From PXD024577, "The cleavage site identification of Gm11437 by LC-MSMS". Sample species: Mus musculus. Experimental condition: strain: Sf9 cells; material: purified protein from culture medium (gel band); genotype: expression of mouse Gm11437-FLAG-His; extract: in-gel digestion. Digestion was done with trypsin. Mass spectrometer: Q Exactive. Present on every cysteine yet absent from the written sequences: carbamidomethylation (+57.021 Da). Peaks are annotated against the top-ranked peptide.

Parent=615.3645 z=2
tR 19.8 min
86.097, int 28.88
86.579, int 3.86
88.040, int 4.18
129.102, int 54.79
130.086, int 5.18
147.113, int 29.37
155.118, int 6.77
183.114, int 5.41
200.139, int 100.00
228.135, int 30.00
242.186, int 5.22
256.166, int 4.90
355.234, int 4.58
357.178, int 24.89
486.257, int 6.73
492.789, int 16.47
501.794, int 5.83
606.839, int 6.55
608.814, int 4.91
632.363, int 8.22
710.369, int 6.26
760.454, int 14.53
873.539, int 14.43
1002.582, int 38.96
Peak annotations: 86.10 immonium L/I, 88.04 immonium D, 129.10 y1-H2O, 130.09 y1-NH3, 147.11 y1, 200.14 a2, 228.14 b2, 242.19 int. IK, 357.18 b3, 486.26 int. EIKD, 492.79 y8-H2O^2+, 501.79 y8^2+, 606.84 precursor-NH3^2+, 632.36 y5, 760.45 y6, 873.54 y7, 1002.58 y8
Top candidate: NIEIKDELKK (prob. 0.99)
Molecular formula: C54H96N14O18
Error: +9.5 ppm
Matched intensity: 91%
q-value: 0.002
From protein: UPF0461 protein C5orf24 homolog (Q80X32)
Location: 71-80
Order taken from the database: N1-I2, D6-K9